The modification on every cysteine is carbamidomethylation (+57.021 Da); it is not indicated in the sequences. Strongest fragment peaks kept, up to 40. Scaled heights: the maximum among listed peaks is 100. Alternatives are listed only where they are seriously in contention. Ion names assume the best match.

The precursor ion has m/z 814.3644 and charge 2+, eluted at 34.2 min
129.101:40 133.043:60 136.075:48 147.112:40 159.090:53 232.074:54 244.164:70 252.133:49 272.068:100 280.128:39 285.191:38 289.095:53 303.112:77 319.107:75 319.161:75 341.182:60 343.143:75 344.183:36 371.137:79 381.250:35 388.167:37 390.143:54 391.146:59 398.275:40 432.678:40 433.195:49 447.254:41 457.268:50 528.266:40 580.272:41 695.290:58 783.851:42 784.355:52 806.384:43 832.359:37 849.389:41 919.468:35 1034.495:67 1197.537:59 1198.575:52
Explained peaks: -
Proposed peptide: none found
Measured neutral mass: 1626.714 Da

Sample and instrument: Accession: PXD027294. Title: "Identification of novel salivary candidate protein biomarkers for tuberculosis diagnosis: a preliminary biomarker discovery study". The biological source of the sample is Homo sapiens. The sample: material: saliva. Proteins were proteolysed with trypsin. Fragmentation: HCD; instrument: Q Exactive.